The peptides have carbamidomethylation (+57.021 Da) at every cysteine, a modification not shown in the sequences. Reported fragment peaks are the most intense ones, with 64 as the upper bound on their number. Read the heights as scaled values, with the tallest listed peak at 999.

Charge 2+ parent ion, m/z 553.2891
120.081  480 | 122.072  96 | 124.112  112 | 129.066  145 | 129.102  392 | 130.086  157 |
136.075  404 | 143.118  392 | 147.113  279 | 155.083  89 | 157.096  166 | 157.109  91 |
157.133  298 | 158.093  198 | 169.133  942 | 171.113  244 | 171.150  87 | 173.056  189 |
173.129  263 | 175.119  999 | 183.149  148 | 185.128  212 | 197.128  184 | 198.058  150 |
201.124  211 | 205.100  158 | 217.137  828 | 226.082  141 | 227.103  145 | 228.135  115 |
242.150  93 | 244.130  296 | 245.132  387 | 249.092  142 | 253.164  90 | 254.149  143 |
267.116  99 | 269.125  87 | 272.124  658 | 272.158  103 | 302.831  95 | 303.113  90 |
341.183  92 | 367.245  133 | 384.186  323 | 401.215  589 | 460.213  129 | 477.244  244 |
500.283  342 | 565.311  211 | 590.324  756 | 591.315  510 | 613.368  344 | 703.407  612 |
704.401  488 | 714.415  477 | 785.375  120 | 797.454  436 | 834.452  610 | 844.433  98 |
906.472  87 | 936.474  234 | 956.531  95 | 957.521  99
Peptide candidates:
  DGVMIINTSR (99%)
Modified residues: none | Explained intensity: 28% | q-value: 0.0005 | Protein: D-lactate dehydrogenase (ldhA, B4ETR2) | Precursor neutral mass: 1104.564 Da
Matched peaks: 157.109 [y_1-H2O+], 158.093 [y_1-NH3+], 173.056 [b_2+], 175.119 [y_1+], 244.130 [a_3+], 272.124 [b_3+], 460.213 [y_4-NH3+], 477.244 [y_4+], 590.324 [y_5+], 703.407 [y_6+], 834.452 [y_7+], 844.433 [b_8+]

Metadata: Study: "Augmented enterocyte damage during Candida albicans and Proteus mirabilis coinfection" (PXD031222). Species listed for the study: Candida albicans and Proteus mirabilis HI4320. Enzymatic digestion was performed using trypsin. Mass spectrometer used: Q Exactive HF.